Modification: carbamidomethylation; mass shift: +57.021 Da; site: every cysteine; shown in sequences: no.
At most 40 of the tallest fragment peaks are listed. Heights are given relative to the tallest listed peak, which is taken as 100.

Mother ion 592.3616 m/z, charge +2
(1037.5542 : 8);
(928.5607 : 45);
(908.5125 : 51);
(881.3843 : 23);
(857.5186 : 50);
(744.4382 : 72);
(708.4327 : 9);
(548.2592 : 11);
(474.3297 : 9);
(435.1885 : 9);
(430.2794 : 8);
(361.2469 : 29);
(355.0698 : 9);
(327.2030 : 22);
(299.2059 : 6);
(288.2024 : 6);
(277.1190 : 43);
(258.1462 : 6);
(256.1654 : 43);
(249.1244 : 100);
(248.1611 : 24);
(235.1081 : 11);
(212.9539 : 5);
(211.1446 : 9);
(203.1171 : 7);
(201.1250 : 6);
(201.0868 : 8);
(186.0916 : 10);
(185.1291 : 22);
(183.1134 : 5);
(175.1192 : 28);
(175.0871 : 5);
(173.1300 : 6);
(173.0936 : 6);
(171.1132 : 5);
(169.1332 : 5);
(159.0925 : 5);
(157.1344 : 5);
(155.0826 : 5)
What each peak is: 175.1192 y1+; 430.2794 y4+; 744.4382 y7+; 857.5186 y8+; 928.5607 y9+; 256.1654 b3+; 327.2030 b4+; 299.2059 a4+
Best hit: AALAISNIGVVR
Confidence in the match: 0.90
Molecular formula: C52H94N16O15
Explained intensity: 37%
Cleavages seen: 5 of 11
From protein: Plastid lipid-associated protein/fibrillin conserved domain-containing protein (THAPSDRAFT_5967, B8C567)
Residues: 208-219
Measured neutral mass: 1182.709 Da
Order taken from the database: A1-L3, S6-I8, G9-V11

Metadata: The study asks how marine diatoms respond at the proteome level to scarce zinc and cobalt, and identifies two Zn/Co responsive proteins (ZCRP-A and ZCRP-B). In this dataset, Thalassiosira pseudonana cultures grown with added zinc (no cobalt) or with a range of added cobalt (no zinc) were analysed by label-free global proteomics. The sample was digested using trypsin. Mass spectrometer: Q Exactive.